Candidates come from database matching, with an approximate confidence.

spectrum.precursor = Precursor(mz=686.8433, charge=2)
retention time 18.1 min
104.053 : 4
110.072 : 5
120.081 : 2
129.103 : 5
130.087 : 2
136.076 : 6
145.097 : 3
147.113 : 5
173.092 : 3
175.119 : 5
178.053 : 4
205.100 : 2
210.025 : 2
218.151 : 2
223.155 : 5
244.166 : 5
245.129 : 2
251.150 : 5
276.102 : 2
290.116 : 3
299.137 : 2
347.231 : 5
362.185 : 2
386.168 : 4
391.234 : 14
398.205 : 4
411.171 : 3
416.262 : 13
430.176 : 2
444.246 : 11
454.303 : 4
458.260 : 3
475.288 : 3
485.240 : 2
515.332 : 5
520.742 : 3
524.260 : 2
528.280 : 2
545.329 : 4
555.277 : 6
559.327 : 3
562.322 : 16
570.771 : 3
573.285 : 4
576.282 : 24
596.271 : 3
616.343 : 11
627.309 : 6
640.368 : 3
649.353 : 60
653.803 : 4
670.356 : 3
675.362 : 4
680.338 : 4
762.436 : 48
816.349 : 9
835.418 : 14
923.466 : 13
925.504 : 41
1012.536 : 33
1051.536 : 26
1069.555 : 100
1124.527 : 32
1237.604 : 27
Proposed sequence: ATMGSYISSQTVK (99%)
Formula: C58H97N15O21S; Theoretical neutral mass: 1371.6704 Da; Precursor mass error: +1.2 ppm; Share of listed intensity explained: 56%; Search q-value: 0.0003; Source protein: Proteasome subunit beta (PPAR00522_LOCUS21067, A0A7S0YSK3); Residues: 79-91; Measured neutral mass: 1371.672 Da
Identified fragments: y10 1069.555 | y6 649.353 | y7 762.436 | y8 925.504 | y9 1012.536 | y10-H2O 1051.536 | y5 562.322 | immonium Y 136.076 | y1 147.113 | y1-H2O 129.103 | y3 347.231 | immonium M 104.053 | b2 173.092 | int(TMG) 290.116 | y4 475.288 | y4-NH3 458.260 | a2 145.097 | b5-H2O 430.176 | y1-NH3 130.087 | int(MGS) 276.102
Apparently also in the isolation window: HLEDTYGPAPFK (2+), giving b2 251.150 | y3 391.234 | y5 559.327 | b5 596.271 | y6 616.343 | b7 816.349 | y10 1124.527

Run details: Sample origin: Polytomella sp. SAG 198.80. The peptides result from digestion with trypsin. The mass spectrometer was Q Exactive HF.